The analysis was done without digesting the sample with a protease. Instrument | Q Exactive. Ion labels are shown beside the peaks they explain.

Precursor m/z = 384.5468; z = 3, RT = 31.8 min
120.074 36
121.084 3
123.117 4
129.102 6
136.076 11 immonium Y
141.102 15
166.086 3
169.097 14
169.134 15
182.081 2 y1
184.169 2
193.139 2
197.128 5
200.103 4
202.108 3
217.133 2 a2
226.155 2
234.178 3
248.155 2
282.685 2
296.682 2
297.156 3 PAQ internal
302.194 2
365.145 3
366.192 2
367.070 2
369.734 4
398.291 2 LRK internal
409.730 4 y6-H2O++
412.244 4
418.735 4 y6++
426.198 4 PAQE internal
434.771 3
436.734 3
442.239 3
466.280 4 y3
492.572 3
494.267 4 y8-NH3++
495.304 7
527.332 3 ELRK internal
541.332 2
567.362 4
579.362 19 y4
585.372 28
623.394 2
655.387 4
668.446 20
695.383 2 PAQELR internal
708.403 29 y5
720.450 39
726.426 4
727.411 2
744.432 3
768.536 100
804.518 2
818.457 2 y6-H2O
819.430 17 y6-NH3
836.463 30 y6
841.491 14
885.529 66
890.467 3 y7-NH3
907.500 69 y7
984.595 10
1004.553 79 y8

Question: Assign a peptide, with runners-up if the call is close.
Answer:
  FPAQELRKY	99%